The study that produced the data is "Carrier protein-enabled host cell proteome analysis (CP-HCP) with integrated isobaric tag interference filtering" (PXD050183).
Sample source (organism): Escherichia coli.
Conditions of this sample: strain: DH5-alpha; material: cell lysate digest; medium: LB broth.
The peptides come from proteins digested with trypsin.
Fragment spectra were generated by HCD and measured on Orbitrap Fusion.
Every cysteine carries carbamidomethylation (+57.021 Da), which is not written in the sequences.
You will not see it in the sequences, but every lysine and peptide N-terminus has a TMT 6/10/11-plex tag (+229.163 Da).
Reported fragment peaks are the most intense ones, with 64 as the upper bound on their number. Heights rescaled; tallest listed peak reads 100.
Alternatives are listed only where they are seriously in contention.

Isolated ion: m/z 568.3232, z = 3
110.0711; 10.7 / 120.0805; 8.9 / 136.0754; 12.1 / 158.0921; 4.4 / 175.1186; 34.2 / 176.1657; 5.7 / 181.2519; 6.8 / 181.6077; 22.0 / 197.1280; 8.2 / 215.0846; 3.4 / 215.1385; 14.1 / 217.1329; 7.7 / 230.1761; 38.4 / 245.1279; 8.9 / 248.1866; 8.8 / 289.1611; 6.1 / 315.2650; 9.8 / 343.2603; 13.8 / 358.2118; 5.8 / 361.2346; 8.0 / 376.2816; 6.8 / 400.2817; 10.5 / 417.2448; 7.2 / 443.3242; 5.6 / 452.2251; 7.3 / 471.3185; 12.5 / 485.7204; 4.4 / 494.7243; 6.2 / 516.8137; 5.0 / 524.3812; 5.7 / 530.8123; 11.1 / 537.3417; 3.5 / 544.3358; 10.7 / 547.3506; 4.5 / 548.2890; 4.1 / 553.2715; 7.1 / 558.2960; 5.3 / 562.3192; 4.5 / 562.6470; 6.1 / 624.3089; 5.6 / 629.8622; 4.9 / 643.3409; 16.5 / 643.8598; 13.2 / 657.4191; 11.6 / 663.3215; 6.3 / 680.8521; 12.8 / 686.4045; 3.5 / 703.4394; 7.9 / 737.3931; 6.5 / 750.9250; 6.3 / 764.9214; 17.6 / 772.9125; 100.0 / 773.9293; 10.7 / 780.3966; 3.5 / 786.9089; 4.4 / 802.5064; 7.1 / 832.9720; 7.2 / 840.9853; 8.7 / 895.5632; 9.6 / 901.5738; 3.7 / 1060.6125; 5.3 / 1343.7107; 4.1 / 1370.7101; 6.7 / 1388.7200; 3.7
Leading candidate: not identified
Observed mass: 1701.948 Da